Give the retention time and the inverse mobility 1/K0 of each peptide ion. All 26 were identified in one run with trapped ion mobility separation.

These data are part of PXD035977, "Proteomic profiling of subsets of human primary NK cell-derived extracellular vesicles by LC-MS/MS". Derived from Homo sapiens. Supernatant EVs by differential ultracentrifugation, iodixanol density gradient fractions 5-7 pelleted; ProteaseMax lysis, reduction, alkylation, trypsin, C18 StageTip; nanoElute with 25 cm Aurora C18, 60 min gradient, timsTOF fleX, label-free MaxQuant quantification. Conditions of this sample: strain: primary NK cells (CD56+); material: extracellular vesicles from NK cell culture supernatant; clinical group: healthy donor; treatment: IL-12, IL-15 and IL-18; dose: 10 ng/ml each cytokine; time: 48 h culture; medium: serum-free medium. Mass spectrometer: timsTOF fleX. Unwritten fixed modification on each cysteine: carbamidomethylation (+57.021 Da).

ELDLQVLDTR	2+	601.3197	32.6	0.906
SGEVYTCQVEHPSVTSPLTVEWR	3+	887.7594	33.5	0.998
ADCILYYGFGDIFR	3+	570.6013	54.2	0.870
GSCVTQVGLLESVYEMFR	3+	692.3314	59.3	0.955
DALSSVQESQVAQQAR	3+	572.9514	20.6	0.870
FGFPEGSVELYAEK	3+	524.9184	36.1	0.859
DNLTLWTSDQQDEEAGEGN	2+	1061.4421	36.7	1.170
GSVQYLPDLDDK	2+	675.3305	27.5	0.967
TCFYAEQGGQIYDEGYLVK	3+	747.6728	33.9	0.980
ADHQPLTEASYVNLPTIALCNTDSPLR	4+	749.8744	44.8	0.979
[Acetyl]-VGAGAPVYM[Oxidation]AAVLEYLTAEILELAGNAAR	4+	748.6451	66.0	1.045
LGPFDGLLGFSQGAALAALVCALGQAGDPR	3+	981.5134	65.3	1.220
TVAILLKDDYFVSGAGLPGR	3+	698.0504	41.7	1.003
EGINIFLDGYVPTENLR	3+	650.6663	50.1	0.907
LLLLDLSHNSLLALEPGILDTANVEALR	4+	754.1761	60.9	1.002
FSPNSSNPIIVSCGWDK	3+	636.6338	31.8	0.888
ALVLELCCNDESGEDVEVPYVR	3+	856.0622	43.6	1.072
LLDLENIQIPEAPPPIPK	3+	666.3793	50.8	1.007
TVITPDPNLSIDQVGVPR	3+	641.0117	37.1	0.887
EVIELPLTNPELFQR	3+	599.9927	48.8	0.867
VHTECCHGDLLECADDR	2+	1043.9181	12.0	1.175
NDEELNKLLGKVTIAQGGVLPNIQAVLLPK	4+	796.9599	55.4	1.057
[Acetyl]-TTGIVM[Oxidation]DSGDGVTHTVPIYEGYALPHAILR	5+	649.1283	38.4	0.979
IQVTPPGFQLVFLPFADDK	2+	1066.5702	60.3	1.228
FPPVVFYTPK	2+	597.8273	36.4	0.947
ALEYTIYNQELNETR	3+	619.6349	29.1	0.873